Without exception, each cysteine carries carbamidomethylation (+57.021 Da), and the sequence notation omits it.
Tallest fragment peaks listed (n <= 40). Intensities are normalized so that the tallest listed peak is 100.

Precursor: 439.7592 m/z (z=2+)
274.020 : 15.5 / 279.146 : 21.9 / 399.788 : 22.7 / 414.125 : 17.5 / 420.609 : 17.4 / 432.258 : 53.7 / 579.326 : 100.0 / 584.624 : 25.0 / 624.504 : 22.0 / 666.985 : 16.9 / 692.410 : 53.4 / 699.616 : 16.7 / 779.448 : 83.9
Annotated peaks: 432.258 y3 +GK(lac)R, 579.326 y4 +F, 692.410 y5 +L, 779.448 y6 +S
Top candidate: VSLFGK(lac)R
Probability: 90%
Monoisotopic mass: 877.5022 Da; Error: +1.9 ppm; Cleavages seen: 4 of 6; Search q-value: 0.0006; From protein: Kinetochore protein NDC80 homolog (NDC80, O14777); Position in protein: 54-60; Neutral mass: 877.504 Da; Stretches of unproven order: G5-R7

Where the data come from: Sample: Homo sapiens. Sample conditions: strain: HepG2; material: cells; health: hepatoblastoma; genotype: SIRT1 knockout; extract: lysine lactylation peptide enrichment (pan anti-Kla). Proteins were proteolysed with trypsin. Acquired on Q Exactive HF with HCD.